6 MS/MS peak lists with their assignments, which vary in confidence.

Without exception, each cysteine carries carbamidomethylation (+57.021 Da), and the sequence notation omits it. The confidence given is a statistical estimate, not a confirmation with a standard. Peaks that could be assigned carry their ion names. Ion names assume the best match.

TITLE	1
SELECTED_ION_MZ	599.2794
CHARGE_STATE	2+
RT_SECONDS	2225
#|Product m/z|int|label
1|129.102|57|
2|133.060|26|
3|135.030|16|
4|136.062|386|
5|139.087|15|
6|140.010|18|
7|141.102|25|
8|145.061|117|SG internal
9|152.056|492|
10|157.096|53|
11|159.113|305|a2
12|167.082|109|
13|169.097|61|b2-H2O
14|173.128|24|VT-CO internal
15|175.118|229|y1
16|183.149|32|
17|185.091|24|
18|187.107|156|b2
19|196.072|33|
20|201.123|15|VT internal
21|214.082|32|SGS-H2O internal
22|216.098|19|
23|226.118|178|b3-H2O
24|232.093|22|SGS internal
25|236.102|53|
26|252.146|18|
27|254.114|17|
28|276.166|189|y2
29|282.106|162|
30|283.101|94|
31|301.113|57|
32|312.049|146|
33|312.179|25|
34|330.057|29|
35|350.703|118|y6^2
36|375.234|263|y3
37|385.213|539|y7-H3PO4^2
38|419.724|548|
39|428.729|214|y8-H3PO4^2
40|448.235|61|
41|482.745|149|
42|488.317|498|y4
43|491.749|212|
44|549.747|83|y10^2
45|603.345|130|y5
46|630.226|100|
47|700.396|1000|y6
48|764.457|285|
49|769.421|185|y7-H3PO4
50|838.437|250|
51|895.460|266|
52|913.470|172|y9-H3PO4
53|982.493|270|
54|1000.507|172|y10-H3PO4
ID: VSGSS(ph)PDLVTR
Chance of being right: 99%
Alternatives: nothing close
Elemental formula: C46H81N14O21P; Protein: Tyrosine-protein phosphatase non-receptor type 14 (PTPN14, Q15678); Neutral mass: 1196.544 Da; Order taken from the database: G3-S5

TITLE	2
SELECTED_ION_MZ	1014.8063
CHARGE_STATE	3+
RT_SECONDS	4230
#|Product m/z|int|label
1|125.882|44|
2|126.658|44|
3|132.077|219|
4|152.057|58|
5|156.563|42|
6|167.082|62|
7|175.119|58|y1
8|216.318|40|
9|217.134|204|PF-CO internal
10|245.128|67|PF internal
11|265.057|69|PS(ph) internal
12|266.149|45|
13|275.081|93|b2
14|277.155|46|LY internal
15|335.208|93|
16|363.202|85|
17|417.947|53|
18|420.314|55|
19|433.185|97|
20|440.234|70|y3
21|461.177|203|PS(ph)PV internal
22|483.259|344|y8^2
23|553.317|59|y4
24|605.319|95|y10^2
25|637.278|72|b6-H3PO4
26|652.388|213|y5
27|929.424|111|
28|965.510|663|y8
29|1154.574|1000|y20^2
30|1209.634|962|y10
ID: NCPS(ph)PVPPLYLDDDGLPFPTDVIQHR
Chance of being right: 90%
Alternatives: nothing close
Elemental formula: C133H201N34O44PS; Protein: Phosphatidylinositol-3,5-bisphosphate 3-phosphatase MTMR4 (MTMR4, Q9NYA4); Neutral mass: 3041.397 Da; Order taken from the database: N1-C2, P3-V6, P7-L16, P17-F18, P19-D21, Q24-H25

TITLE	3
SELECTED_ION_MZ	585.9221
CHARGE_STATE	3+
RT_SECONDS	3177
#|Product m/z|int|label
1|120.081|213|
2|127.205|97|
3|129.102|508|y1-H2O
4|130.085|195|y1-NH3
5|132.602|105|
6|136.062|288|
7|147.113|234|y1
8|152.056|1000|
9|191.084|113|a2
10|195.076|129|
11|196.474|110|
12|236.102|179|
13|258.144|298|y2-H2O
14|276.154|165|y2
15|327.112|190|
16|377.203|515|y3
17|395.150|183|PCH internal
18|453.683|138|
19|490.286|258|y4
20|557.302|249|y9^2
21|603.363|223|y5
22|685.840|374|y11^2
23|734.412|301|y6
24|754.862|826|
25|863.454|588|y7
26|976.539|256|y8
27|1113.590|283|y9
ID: MSS(ph)PCHIEMILTEK
Chance of being right: 80%
Alternatives: MS(ph)SPCHIEMILTEK [20%]
Protein: Large ribosomal subunit protein uL22 (RPL17, P18621); Neutral mass: 1754.744 Da

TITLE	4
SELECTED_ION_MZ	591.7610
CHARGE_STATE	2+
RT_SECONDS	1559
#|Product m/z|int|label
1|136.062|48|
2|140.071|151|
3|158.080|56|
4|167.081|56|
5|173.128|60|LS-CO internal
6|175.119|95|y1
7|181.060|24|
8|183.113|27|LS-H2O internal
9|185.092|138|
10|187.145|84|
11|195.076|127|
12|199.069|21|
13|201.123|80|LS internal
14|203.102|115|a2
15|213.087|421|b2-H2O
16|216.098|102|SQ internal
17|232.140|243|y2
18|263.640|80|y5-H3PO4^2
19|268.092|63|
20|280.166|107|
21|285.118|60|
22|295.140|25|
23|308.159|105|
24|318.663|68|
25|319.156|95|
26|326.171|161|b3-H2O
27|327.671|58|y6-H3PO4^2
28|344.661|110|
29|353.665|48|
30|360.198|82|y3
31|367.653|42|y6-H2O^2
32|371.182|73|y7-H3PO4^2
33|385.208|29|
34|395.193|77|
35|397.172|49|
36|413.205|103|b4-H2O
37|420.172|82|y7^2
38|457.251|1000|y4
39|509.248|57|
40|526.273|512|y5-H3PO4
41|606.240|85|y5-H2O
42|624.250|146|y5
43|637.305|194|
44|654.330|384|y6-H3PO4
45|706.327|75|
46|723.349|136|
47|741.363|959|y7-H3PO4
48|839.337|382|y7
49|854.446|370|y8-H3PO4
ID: ETLSQS(ph)PQGR
Chance of being right: 99%
Alternatives: nothing close
Elemental formula: C44H76N15O21P; Protein: Poly(rC)-binding protein 1 (PCBP1, Q15365); Neutral mass: 1181.507 Da; Order taken from the database: E1-L3, S4-Q5

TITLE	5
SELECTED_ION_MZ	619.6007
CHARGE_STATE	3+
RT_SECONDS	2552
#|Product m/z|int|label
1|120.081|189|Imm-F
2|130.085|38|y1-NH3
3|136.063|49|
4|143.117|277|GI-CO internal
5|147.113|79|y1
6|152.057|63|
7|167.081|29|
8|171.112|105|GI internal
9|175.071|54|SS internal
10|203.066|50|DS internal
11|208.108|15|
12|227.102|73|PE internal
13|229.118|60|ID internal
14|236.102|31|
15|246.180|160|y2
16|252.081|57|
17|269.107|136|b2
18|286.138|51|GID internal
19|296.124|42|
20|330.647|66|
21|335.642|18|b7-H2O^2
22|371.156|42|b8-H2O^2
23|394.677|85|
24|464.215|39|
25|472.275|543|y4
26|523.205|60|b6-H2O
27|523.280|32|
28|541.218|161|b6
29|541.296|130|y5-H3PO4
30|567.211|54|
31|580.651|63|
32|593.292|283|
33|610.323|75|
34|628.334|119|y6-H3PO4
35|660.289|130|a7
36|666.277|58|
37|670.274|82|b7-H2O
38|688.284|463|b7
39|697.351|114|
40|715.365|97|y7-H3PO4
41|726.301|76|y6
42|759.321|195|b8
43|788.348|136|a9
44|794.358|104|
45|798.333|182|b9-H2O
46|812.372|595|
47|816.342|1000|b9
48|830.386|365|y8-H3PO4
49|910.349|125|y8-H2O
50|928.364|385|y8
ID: MHGGTGFAGIDSSS(ph)PEVK
Chance of being right: 95%
Alternatives: MHGGTGFAGIDSS(ph)SPEVK [5%]
Elemental formula: C75H118N21O30PS; Protein: Poly(rC)-binding protein 1 (PCBP1, Q15365); Neutral mass: 1855.780 Da; Order taken from the database: M1-H2, G3-G6, D11-S12, S13-S14, P15-E16

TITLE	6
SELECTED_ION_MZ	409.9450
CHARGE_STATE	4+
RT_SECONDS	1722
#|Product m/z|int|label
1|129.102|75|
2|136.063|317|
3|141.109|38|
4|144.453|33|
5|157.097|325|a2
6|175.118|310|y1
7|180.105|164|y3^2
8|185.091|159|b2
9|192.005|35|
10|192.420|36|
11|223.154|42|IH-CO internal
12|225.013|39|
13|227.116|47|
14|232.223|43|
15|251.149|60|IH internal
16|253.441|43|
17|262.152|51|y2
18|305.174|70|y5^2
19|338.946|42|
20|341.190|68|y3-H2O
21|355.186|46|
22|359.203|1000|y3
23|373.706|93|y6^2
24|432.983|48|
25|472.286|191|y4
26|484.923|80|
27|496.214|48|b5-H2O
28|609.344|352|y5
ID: SPSQNS(ph)PIHHIPSR
Chance of being right: 50%
Alternatives: SPS(ph)QNSPIHHIPSR [35%]; S(ph)PSQNSPIHHIPSR [15%]
Protein: Bcl-2-associated transcription factor 1 (BCLAF1, Q9NYF8); Neutral mass: 1635.751 Da

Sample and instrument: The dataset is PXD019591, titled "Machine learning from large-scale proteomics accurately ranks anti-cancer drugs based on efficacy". Source species: Homo sapiens. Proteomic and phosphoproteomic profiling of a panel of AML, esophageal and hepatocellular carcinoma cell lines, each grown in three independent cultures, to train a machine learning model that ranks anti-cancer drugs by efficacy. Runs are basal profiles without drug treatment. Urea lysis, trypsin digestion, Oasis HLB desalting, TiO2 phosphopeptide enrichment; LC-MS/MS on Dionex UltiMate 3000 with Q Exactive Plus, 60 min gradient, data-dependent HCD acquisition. Protease for the digest: trypsin. Tandem mass spectra were obtained on Q Exactive Plus.